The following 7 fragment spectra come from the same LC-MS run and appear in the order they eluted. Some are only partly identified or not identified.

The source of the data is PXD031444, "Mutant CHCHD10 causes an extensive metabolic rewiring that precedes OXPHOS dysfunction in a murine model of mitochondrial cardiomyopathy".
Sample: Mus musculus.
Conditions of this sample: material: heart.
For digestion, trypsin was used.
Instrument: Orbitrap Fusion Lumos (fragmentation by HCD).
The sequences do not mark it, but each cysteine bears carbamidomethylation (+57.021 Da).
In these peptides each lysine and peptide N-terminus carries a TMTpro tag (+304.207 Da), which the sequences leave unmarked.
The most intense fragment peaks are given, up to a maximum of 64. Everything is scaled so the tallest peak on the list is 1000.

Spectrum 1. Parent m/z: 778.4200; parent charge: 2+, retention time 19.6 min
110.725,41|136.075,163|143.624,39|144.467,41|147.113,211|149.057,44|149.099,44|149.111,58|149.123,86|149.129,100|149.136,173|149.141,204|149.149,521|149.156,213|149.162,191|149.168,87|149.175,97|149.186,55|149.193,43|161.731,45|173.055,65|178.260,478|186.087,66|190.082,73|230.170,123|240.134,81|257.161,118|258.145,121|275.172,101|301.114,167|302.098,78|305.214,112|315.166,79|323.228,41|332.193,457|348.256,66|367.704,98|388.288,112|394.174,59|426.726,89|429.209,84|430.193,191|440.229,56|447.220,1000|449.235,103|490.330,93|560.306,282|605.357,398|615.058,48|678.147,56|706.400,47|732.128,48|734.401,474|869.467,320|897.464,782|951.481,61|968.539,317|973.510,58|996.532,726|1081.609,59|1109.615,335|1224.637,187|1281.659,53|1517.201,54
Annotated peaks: no assignments
Assignment: no confident match

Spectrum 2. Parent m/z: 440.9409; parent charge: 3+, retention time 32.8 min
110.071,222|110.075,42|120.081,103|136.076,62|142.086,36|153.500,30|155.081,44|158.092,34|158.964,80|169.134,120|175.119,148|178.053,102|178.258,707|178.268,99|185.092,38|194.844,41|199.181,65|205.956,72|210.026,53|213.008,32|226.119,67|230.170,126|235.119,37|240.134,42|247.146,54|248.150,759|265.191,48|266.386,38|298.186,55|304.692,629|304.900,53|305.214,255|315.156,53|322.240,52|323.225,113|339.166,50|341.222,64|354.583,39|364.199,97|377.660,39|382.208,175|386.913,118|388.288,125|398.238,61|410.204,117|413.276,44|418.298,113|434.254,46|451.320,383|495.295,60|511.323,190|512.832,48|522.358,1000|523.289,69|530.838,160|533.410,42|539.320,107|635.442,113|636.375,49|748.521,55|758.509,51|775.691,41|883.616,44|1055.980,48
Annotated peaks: no assignments
Assignment: no reliable match

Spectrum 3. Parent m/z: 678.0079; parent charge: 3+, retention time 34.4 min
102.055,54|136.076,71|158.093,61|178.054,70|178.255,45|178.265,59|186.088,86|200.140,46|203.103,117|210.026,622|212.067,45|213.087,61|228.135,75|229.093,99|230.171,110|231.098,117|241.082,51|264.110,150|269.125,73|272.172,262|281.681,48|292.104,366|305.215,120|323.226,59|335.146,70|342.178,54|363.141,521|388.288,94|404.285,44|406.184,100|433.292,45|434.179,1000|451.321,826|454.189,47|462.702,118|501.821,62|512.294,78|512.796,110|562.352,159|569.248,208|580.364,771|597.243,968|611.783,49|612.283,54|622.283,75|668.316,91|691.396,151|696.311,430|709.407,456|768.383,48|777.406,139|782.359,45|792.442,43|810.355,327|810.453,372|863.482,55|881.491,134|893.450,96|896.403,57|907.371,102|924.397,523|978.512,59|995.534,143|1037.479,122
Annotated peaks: no assignments
Assignment: no peptide assigned

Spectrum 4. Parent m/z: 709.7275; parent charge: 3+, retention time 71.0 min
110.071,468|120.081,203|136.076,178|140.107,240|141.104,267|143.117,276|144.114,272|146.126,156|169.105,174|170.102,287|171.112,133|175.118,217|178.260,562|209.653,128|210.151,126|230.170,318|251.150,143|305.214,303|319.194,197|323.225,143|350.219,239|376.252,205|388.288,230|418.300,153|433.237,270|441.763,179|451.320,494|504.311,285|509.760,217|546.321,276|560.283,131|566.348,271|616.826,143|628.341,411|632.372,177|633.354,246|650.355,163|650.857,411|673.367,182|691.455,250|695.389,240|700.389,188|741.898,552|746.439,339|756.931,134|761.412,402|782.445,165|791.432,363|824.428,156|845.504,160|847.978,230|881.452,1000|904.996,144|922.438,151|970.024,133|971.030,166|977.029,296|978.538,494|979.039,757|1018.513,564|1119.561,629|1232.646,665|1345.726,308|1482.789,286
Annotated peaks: no assignments
Assignment: unassigned

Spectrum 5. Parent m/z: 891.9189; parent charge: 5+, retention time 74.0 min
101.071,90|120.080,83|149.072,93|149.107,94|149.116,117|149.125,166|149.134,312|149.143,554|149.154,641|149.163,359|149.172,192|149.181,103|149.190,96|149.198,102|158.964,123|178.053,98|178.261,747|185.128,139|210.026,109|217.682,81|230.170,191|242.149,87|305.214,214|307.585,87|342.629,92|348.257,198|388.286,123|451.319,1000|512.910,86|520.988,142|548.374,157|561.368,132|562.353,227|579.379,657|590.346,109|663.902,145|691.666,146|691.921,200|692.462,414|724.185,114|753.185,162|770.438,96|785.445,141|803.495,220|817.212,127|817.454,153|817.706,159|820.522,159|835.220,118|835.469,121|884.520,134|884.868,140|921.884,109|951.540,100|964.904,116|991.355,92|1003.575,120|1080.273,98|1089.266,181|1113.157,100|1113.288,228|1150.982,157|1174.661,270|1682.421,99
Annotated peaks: no assignments
Assignment: no confident match

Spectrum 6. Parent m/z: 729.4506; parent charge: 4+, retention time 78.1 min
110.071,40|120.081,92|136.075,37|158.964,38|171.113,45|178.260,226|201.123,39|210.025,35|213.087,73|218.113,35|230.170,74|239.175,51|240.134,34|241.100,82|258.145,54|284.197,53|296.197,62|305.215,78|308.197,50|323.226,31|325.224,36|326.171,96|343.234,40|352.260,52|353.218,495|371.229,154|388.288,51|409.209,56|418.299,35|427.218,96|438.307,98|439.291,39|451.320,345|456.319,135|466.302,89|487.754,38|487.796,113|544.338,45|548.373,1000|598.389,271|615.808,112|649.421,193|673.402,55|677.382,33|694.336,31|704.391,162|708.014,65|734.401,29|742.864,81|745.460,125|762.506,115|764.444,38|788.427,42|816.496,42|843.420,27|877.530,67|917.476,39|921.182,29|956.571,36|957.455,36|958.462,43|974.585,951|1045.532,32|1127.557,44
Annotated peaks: no assignments
Assignment: no reliable match

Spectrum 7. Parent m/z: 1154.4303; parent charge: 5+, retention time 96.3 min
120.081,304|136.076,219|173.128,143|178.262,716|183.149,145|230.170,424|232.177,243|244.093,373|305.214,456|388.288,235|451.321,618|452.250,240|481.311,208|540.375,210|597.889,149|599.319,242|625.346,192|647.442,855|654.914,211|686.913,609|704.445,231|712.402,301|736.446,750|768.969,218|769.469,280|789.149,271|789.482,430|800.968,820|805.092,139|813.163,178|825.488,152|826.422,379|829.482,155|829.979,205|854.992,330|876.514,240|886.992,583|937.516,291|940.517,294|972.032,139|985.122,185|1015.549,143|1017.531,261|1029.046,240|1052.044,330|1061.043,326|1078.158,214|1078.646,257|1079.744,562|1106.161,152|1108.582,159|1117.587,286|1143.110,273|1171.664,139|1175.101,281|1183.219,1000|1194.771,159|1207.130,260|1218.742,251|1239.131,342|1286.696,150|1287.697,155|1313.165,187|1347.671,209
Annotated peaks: no assignments
Assignment: not identified
Seems to contain ions of: M[Oxidation]FILDKVEGDTCSLNEFSITGSTYAPIGEVQKDDKPVK (5+, m/z 1154.63): y1 at 451.321, b2 at 599.319, y3 at 647.442, b3 at 712.402, b4 at 825.488, b5 at 940.517, y4 at 1079.744, y5 at 1194.771